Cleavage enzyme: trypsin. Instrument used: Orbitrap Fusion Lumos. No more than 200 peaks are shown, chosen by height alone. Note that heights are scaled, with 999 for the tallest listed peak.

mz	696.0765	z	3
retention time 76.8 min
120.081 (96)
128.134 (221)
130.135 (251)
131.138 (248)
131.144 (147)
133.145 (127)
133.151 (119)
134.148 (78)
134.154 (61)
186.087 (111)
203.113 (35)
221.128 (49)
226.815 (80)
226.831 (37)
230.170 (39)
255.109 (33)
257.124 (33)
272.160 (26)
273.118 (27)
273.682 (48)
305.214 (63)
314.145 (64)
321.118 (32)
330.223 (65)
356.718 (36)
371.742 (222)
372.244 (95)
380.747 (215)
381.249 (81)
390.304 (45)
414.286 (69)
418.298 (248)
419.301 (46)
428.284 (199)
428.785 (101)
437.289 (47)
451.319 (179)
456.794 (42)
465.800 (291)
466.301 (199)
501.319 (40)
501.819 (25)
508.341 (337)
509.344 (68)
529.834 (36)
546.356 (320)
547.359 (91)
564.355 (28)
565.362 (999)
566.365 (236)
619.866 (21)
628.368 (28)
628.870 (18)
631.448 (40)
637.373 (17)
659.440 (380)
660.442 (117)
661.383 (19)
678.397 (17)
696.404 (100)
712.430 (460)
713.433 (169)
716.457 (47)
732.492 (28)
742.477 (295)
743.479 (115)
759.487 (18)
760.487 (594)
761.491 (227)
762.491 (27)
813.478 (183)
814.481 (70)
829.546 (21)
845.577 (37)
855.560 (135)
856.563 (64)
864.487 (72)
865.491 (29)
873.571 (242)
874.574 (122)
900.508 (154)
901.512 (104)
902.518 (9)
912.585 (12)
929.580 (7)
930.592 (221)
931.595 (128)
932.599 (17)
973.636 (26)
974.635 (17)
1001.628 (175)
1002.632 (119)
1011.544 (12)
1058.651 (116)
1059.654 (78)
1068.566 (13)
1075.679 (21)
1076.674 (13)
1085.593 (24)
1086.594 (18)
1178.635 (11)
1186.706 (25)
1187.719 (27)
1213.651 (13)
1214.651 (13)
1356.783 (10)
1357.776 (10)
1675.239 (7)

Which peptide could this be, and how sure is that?
1) [+304.2071]-IQLTIGAGQSTFGGK[+304.2071], 99%

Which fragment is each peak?
120.081 -> immonium F | 128.134 -> reporter ion | 130.135 -> reporter ion | 131.138 -> reporter ion | 131.144 -> reporter ion | 133.145 -> reporter ion | 133.151 -> reporter ion | 134.148 -> reporter ion | 134.154 -> reporter ion | 186.087 -> int(GQ) | 255.109 -> int(GQS-H2O) | 257.124 -> int(AGQ) | 272.160 -> int(TIG) | 273.118 -> int(GQS) | 305.214 -> whole tag | 314.145 -> int(GAGQ) | 356.718 -> y4++ | 390.304 -> a1 | 418.298 -> b1 | 419.301 -> b1 isotope | 451.319 -> y1 | 508.341 -> y2 | 509.344 -> y2 isotope | 546.356 -> b2 | 547.359 -> b2 isotope | 565.362 -> y3 | 566.365 -> y3 isotope | 631.448 -> a3 | 659.440 -> b3 | 660.442 -> b3 isotope | 712.430 -> y4 | 713.433 -> y4 isotope | 732.492 -> a4 | 742.477 -> b4-H2O | 743.479 -> b4-H2O isotope | 760.487 -> b4 | 761.491 -> b4 isotope | 762.491 -> b4 2nd isotope | 813.478 -> y5 | 814.481 -> y5 isotope | 845.577 -> a5 | 855.560 -> b5-H2O | 856.563 -> b5-H2O isotope | 873.571 -> b5 | 874.574 -> b5 isotope | 900.508 -> y6 | 901.512 -> y6 isotope | 902.518 -> y6 2nd isotope | 912.585 -> b6-H2O | 930.592 -> b6 | 931.595 -> b6 isotope | 932.599 -> b6 2nd isotope | 973.636 -> a7 | 974.635 -> a7 isotope | 1001.628 -> b7 | 1002.632 -> b7 isotope | 1011.544 -> y7-NH3 | 1058.651 -> b8 | 1059.654 -> b8 isotope | 1068.566 -> y8-NH3 | 1085.593 -> y8 | 1086.594 -> y8 isotope | 1186.706 -> b9 | 1187.719 -> b9 isotope | 1213.651 -> y10 | 1214.651 -> y10 isotope | 1356.783 -> b11-H2O | 1357.776 -> b11-H2O isotope

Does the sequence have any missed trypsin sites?
There are none.

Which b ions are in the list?
b1, b2, b3, b4, b5, b6, b7, b8 and b9.